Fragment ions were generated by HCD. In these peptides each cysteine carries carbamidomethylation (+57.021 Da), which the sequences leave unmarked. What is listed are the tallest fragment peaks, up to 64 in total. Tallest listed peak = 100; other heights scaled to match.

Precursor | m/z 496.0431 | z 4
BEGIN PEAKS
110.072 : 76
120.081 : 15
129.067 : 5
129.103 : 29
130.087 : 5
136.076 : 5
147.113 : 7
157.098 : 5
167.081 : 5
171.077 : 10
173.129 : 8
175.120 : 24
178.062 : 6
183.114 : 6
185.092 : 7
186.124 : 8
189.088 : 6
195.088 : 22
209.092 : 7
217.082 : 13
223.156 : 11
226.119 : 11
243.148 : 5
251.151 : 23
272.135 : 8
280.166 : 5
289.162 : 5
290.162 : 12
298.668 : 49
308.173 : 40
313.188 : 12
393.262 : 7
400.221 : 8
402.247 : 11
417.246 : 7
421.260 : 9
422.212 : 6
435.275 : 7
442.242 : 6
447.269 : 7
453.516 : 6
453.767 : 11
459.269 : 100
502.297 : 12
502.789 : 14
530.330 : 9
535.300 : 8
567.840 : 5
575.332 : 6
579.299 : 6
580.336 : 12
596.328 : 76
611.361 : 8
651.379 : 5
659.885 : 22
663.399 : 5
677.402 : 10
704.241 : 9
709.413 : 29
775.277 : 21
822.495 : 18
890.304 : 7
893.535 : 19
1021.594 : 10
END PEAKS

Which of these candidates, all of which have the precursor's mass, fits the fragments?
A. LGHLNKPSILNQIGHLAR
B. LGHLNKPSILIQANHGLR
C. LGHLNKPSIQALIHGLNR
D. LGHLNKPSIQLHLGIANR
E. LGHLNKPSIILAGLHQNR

C

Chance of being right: 0.99
Fragment assignments: 175.120 y1, 289.162 y2, 402.247 y3, 459.269 y4, 596.328 y5, 298.668 y5^2, 709.413 y6, 822.495 y7, 893.535 y8, 447.269 y8^2, 1021.594 y9, 567.840 y10^2, 611.361 y11^2, 659.885 y12^2, 453.516 y16^4, 308.173 b3, 421.260 b4, 535.300 b5, 663.399 b6, 580.336 b11^2, 272.135 y2-NH3, 442.242 y4-NH3, 579.299 y5-NH3, 502.789 y9-NH3^2, 290.162 b3-H2O, 393.262 a4, 157.098 int PS-CO, 167.081 int PS-H2O, 185.092 int PS, 195.088 int GH, 223.156 int HL-CO, 243.148 int NK, 251.151 int HL, 313.188 int KPS, 400.221 int SIQA, 435.275 int ALIH, 110.072 immonium H, 453.767 y16^4 iso1